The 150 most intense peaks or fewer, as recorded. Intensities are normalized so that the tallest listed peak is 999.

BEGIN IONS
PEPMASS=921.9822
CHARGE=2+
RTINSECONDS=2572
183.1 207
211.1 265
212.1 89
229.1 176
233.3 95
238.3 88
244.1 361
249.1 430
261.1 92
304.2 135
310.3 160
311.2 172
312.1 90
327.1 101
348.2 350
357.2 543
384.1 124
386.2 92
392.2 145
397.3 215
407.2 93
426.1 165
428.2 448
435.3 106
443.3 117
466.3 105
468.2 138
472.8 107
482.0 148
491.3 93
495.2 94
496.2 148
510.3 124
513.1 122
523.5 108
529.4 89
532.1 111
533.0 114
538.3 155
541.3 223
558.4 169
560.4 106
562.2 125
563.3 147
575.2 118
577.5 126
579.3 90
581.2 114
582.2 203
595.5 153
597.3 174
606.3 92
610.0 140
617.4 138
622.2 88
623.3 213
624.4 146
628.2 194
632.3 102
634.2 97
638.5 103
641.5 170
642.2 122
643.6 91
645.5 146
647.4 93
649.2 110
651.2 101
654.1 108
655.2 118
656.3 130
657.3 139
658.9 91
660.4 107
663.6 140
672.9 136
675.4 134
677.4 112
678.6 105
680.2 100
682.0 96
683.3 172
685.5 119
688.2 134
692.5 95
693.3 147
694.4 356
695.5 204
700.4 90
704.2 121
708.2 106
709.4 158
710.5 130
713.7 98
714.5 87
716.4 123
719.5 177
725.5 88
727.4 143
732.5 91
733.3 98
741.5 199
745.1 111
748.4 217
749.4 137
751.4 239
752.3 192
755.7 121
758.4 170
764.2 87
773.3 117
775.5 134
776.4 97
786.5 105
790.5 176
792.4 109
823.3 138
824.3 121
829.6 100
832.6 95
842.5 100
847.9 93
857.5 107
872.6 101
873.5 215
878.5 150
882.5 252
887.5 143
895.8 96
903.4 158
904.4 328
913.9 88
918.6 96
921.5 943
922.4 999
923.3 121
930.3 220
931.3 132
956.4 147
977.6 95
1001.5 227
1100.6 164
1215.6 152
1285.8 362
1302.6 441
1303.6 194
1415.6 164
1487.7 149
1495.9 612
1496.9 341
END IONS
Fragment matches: 310.3 (y2), 496.2 (y4), 873.5 (y7), 1285.8 (y11), 1495.9 (y13), 748.4 (y13^2), 249.1 (b2), 348.2 (b3), 558.4 (b5), 857.5 (b8), 579.3 (y5-18), 693.3 (y6-17), 716.4 (a7), 597.3 (y5 or b6-18), 1496.9 (y13 isotope)
Best hit: M[Oxidation]TVPLGELIYITDAYK, 90%
Monoisotopic mass: 1841.9485 Da
Explained intensity: 15%
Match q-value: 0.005
Order taken from the database: M1-T2, P4-L5, G6-L8, Y10-T12, D13-A14, Y15-K16

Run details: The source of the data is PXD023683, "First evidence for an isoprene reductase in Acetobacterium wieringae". Pooled cell aggregates bead-beaten, 30 kDa filter washed, FASP with DTT/iodoacetamide and trypsin; nanoLC C18 30 min gradient, Orbitrap Fusion Lumos positive ESI data-dependent acquisition, label-free. The sample: organism: enrichment culture (Acetobacterium wieringae and Comamonas sp.); material: cells; medium: H2/bicarbonate minimal medium; treatment: no isoprene; time: 10 days. Protease used: trypsin. MS/MS on Orbitrap Fusion Lumos, fragmentation by HCD. Fragment tolerance: 0.5 m/z.